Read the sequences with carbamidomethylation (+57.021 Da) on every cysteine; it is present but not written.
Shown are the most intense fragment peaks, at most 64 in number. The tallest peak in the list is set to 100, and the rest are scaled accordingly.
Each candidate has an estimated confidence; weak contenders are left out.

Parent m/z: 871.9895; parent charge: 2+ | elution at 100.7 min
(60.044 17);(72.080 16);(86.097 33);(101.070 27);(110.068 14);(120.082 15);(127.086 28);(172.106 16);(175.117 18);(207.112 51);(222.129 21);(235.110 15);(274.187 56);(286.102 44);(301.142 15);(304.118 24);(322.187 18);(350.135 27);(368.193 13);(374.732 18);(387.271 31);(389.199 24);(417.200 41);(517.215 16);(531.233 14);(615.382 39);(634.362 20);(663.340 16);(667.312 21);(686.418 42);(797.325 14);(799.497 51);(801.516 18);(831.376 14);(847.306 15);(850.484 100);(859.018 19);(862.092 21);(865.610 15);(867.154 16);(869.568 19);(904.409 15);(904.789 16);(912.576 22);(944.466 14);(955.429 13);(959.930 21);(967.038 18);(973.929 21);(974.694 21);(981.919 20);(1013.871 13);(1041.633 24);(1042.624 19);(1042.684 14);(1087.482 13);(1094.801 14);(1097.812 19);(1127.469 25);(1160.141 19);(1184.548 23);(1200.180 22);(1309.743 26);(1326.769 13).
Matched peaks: 175.117 y1 +R; 274.187 y2 +V; 387.271 y3 +I; 615.382 y5 +DL; 686.418 y6 +A; 799.497 y7 +L; 912.576 y8 +L; 1041.633 y9 +E; 1326.769 y11 +NK[+43.0058]; 304.118 b3 +SSE; 417.200 b4 +L; 531.233 b5 +N; 831.376 b7 +K[+43.0058]E; 944.466 b8 +L; 1309.743 y11-NH3; 286.102 b3-H2O; 60.044 a1; 389.199 a4; 72.080 imm. V; 86.097 imm. L/I
Sequences that fit:
  SSELNK[+43.0058]ELLADLIVR: 0.90
Elemental formula: C75H131N21O26
Calculated monoisotopic mass: 1741.9574 Da
Intensity explained: 38%
Bond coverage: 11 of 14
Residues whose order the peaks leave open: S1-E3, D11-L12

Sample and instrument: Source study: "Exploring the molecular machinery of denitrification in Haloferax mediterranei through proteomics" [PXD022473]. The sample originates from Haloferax mediterranei ATCC 33500. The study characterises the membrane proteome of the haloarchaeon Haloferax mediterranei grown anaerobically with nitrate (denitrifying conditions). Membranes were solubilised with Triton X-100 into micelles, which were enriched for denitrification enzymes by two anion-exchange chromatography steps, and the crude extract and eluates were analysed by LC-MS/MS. Sample conditions: strain: R-4 (ATCC 33500); material: membrane fraction (detergent micelles); genotype: wild type; treatment: anaerobic with 50 mM nitrate (denitrifying); time: 6 days anaerobic incubation; medium: 20% salt water with 0.5% yeast extract; extract: Triton X-100 solubilised membrane proteins; method: reversed-phase peptide LC, positive ESI QTOF, Auto MS/MS. Proteins were cut into peptides with trypsin. Fragmentation = CID.